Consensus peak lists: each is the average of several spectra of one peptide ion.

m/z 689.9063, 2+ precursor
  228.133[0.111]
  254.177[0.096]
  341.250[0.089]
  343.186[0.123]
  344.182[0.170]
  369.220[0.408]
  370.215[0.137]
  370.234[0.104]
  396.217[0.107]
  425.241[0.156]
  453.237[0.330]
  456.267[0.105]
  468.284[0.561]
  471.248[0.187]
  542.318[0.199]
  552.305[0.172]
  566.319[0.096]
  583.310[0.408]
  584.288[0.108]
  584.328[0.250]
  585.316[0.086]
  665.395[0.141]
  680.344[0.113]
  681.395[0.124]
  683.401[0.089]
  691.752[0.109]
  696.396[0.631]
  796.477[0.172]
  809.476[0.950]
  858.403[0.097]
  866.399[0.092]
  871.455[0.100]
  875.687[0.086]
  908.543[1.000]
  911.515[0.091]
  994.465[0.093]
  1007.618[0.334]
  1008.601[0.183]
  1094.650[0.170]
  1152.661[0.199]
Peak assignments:
369.220,y3
468.284,y4
583.310,y5
696.396,y6
809.476,y7
908.543,y8
1007.618,y9
1094.650,y10
228.133,b3
471.248,b6
683.401,b8
796.477,b9
911.515,b10
453.237,b6-H2O
552.305,b7-H2O
665.395,b8-H2O
681.395,p-NH3++
425.241,int(IDVP)
Candidate: VGAGSVVLIDVPPR
Conf.: near certain, 99%
PTMs: none
Elemental formula: C62H107N17O18
Theoretical neutral mass: 1377.7980 Da
Explained intensity: 69%
Stretches of unproven order: V1-A3, P12-R14

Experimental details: The analysed material came from Zea mays. Which fragmentation method? CID.